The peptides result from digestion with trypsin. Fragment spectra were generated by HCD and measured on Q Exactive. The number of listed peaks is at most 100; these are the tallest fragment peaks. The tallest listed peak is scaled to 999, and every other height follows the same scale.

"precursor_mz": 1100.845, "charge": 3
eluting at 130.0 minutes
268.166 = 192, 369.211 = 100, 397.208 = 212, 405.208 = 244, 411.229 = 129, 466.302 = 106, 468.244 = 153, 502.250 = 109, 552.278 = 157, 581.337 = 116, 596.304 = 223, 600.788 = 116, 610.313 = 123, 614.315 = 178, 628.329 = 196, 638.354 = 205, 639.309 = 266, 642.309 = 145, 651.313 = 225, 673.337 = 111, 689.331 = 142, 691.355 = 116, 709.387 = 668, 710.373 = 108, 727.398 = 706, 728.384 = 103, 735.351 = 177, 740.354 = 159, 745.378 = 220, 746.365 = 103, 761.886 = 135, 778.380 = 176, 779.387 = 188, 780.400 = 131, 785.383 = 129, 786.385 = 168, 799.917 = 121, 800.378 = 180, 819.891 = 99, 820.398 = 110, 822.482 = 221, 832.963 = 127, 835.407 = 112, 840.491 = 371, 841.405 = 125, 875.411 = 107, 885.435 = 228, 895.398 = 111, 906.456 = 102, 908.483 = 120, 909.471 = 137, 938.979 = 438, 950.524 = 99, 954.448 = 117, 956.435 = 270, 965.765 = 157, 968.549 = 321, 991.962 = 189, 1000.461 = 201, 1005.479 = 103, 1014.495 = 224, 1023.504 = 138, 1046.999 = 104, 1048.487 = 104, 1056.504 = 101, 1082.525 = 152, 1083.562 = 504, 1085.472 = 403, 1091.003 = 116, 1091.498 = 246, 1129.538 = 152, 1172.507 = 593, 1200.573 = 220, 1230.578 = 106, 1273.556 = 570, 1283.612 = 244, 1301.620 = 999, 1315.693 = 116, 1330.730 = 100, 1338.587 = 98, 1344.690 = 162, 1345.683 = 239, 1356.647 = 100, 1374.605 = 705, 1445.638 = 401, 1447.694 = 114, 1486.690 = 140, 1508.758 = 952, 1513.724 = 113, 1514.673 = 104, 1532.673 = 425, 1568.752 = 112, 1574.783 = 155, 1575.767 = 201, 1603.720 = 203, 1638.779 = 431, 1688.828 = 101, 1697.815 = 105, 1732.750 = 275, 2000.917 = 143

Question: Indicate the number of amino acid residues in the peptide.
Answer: Peptide length = 32 residues.

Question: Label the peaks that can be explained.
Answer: y3 +TER 405.21, y4 +F 552.28, y5 +S 639.31, y6 +T 740.35, y7 +T 841.41, y8 +D 956.44, y9 +E 1085.47, y10 +S 1172.51, y11 +T 1273.56, y12 +T 1374.61, y13 +A 1445.64, y14 +S 1532.67, y15 +A 1603.72, y16 +E 1732.75, y19 2+ +PAV 1000.46, b5 502.25, b7 +KD 745.38, b10 +PAT 1014.50, b11 +D 1129.54, b12 +A 1200.57, b12 2+ 600.79, b13 +T 1301.62, b13 2+ 651.31, b15 2+ +PA 735.35, b17 +VE 1697.82, b25 2+ 1230.58, y14-H2O 1514.67, b13-H2O 1283.61, b13-H2O 2+ 642.31, b21-H2O 2+ 1005.48, b22-NH3 2+ 1056.50, internal-PAV 268.17, internal-TPAV 369.21, internal-PAVE 397.21, internal-PAVEA 468.24

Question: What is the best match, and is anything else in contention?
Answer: ATTEVKDPATDATPAVEASATTSEDTTSFTER
Conf.: confident

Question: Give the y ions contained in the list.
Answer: y3, y4, y5, y6, y7, y8, y9, y10, y11, y12, y13, y14, y15, y16 and y19.

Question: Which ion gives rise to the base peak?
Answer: It is b13 at m/z 1301.620: the first 13 residues (ATTEVKDPATDAT), charge 1+.

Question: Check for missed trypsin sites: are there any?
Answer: 1, located after K6.

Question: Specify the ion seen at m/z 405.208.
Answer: m/z 405.208 is assigned as y3, that is, the last 3 residues (TER), charge 1+.